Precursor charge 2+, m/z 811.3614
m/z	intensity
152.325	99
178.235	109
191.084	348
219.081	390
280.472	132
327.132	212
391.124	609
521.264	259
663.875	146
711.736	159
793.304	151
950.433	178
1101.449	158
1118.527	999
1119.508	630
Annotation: 521.26 y5 | 950.43 y8 +NWE | 1118.53 y10 +PA | 219.08 b2 +M(ox)A | 391.12 b4 +GD | 1101.45 b10 | 327.13 b4-CH4SO | 191.08 a2
Sequence: M(ox)AGDLPANWEEASSK, probability 90%
Theoretical neutral mass: 1620.7090 Da; Precursor error: -0.5 ppm; Matched intensity: 69%; Observed mass: 1620.708 Da; Order taken from the database: M1-A2, G3-D4, P6-A7, N8-E10, E11-K15

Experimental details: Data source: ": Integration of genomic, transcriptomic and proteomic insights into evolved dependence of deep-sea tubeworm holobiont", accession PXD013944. Metaproteomic profiling of the symbiont-bearing trophosome of a methane-seep tubeworm, integrated with symbiont genome and holobiont transcriptome data, to study host-symbiont interdependence. Trophosome tissue from three individuals served as replicates; there are no experimental treatment groups. Trophosome proteins extracted, separated by SDS-PAGE, in-gel trypsin digested; LC-MS/MS on LTQ Orbitrap; Mascot search against host and symbiont databases, emPAI quantitation. The peptides result from digestion with trypsin. Instrument: LTQ Orbitrap.